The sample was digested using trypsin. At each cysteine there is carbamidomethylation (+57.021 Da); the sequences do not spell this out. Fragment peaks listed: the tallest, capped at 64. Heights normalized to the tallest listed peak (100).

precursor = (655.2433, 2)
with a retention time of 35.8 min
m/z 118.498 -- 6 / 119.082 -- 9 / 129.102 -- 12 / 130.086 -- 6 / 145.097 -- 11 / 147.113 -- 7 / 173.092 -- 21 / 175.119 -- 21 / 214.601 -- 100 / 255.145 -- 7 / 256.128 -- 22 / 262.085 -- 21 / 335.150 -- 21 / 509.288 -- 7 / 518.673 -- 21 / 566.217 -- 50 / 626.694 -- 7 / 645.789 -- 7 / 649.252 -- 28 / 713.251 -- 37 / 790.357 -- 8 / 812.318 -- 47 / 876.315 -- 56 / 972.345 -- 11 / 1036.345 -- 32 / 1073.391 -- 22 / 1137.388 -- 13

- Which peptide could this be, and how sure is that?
  ATTCYM(ox)CACR (prob. 99%)

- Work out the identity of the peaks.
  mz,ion
175.119,y1 +R
335.150,y2 +C
566.217,y4 +CA
713.251,y5 +M(ox)
876.315,y6 +Y
1036.345,y7 +C
518.673,y7 2+
1137.388,y8 +T
173.092,b2 +AT
649.252,y5-CH4SO
812.318,y6-CH4SO
972.345,y7-CH4SO
1073.391,y8-CH4SO
256.128,b3-H2O
145.097,a2
262.085,int. TC

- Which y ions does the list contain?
  y1, y2, y4, y5, y6, y7 and y8.

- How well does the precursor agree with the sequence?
  The computed m/z is 655.2432; the error is therefore +0.1 ppm.

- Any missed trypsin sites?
  Missed cleavages: none.